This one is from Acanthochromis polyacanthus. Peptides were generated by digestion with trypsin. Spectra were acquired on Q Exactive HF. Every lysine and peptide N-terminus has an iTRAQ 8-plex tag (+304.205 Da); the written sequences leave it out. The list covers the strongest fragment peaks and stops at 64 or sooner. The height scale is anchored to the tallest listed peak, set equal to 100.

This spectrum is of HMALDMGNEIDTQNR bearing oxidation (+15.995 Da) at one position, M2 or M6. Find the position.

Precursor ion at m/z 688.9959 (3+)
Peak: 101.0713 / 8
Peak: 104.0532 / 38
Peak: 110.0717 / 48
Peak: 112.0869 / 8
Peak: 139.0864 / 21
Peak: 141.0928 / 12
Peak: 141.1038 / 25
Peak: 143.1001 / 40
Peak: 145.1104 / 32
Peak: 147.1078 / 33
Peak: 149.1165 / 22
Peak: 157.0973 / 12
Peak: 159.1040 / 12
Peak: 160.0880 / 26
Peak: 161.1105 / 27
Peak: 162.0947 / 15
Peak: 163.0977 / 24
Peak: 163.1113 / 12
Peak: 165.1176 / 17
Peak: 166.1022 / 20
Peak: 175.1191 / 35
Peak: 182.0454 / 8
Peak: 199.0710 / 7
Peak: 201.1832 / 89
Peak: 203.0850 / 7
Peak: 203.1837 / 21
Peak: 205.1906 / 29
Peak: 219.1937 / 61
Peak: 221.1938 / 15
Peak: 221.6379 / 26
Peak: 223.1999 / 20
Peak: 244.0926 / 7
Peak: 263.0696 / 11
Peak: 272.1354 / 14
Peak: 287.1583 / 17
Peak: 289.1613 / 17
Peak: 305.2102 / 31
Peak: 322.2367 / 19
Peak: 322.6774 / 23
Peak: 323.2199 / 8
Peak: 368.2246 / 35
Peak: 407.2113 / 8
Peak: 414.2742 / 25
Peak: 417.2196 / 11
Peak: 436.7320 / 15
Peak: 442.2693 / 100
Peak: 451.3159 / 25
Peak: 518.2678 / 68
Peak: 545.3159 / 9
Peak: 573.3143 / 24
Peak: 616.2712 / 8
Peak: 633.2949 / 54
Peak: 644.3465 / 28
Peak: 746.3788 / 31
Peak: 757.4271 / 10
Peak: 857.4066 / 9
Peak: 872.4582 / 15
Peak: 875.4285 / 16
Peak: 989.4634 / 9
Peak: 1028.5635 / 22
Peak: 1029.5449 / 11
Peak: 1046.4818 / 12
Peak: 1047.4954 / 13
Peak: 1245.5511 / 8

Fits M6, not M2: b3^2+ at 322.6774, b2 at 573.3143 and b3 at 644.3465. Site assignment: M6 (HMALDM[Oxidation]GNEIDTQNR).

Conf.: secure
Identified fragments: [(101.0713, "imm Q"), (104.0532, "imm M"), (110.0717, "imm H"), (112.0869, "imm R-NH3"), (175.1191, "y1"), (203.0850, "MA internal"), (221.6379, "b1^2+"), (244.0926, "NE internal"), (263.0696, "DM[Oxidation] internal"), (272.1354, "y2-NH3"), (287.1583, "b2^2+"), (289.1613, "y2"), (305.2102, "intact tag"), (322.6774, "b3^2+"), (414.2742, "a1"), (417.2196, "y3"), (436.7320, "b5^2+"), (442.2693, "b1"), (518.2678, "y4"), (545.3159, "a2"), (573.3143, "b2"), (616.2712, "y5-NH3"), (633.2949, "y5"), (644.3465, "b3"), (746.3788, "y6"), (757.4271, "b4"), (857.4066, "y7-H2O"), (872.4582, "b5"), (875.4285, "y7"), (989.4634, "y8"), (1046.4818, "y9")]